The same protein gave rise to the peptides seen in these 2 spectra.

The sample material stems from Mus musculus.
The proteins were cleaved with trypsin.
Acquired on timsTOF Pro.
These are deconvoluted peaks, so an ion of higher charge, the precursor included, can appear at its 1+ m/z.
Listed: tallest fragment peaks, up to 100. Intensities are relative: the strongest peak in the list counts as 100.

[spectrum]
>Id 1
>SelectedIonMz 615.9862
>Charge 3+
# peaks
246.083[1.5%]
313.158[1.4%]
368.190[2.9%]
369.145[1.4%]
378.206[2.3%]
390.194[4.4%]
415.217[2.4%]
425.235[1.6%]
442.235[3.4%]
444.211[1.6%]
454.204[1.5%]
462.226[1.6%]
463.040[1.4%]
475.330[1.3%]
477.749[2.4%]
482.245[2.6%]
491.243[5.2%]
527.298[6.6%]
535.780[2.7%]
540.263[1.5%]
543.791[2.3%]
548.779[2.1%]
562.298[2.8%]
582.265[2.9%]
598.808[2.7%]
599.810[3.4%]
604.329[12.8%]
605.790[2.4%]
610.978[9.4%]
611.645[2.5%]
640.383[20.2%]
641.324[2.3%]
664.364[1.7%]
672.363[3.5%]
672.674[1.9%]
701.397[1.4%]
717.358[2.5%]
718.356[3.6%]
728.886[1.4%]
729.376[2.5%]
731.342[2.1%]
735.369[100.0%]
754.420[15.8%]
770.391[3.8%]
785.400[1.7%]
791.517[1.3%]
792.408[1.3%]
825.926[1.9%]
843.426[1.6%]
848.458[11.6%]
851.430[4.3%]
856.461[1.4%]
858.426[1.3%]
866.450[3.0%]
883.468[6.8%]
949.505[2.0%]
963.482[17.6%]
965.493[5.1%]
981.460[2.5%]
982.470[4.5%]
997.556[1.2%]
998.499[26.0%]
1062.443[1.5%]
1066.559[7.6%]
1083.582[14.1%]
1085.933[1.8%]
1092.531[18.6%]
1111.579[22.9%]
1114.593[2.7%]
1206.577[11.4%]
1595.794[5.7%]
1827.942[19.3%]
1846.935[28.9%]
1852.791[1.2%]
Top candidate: IHYLLNEDIMK[+86.0368]NEK (90%)
Ion assignments:
| m/z | ion |
|---|---|
| 390.194 | y3 |
| 604.329 | y4 |
| 735.369 | y5 |
| 368.190 | y5++ |
| 848.458 | y6 |
| 963.482 | y7 |
| 482.245 | y7++ |
| 1092.531 | y8 |
| 1206.577 | y9 |
| 1595.794 | y12 |
| 527.298 | b4 |
| 640.383 | b5 |
| 754.420 | b6 |
| 883.468 | b7 |
| 442.235 | b7++ |
| 998.499 | b8 |
| 1111.579 | b9 |
| 728.886 | b11++ |
| 717.358 | y5-H2O |
| 718.356 | y5-NH3 |
| 858.426 | y13-NH3++ |
| 866.450 | b7-NH3 |
| 981.460 | b8-NH3 |
| 491.243 | b8-NH3++ |
| 1083.582 | a9 |

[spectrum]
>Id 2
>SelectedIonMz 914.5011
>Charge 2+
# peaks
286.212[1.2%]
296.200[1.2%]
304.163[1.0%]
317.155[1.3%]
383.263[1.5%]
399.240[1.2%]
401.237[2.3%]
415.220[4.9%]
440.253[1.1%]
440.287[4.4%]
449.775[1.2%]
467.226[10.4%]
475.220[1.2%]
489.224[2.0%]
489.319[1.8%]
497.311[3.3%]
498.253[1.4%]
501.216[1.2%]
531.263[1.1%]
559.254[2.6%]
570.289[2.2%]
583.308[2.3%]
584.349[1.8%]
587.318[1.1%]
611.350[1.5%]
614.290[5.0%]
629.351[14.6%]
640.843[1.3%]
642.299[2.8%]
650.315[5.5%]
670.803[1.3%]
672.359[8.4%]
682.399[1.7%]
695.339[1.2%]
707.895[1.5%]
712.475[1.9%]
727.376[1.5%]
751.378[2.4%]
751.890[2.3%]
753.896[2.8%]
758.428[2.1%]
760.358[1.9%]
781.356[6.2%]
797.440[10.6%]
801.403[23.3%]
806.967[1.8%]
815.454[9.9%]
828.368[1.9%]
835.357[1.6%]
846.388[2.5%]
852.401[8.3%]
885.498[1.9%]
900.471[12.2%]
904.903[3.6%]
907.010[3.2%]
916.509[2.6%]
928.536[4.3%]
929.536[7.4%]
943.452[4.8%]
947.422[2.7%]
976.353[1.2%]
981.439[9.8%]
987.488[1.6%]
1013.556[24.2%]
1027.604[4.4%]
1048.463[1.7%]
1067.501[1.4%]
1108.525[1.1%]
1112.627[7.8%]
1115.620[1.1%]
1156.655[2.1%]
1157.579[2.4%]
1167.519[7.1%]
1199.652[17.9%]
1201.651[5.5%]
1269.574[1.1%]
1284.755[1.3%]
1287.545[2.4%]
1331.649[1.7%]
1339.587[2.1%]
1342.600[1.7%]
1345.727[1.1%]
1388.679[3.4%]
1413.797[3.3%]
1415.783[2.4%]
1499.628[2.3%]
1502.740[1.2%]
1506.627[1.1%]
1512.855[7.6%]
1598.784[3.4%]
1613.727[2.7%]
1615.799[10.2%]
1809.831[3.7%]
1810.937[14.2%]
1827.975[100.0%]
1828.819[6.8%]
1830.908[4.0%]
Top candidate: DTVVK[+86.0368]SVIVEPEGIEK (90%)
Ion assignments:
| m/z | ion |
|---|---|
| 672.359 | y6 |
| 801.403 | y7 |
| 900.471 | y8 |
| 1013.556 | y9 |
| 1112.627 | y10 |
| 1199.652 | y11 |
| 1413.797 | y12 |
| 1512.855 | y13 |
| 415.220 | b4 |
| 629.351 | b5 |
| 815.454 | b7 |
| 928.536 | b8 |
| 1027.604 | b9 |
| 1156.655 | b10 |
| 611.350 | b5-H2O |
| 797.440 | b7-H2O |

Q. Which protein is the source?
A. Pregnancy zone protein (Pzp, Q61838).

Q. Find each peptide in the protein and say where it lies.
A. IHYLLNEDIMKNEK (477-490), DTVVKSVIVEPEGIEK (909-924).

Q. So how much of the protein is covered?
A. The coverage comes to 30 of 1495 residues, or 2%.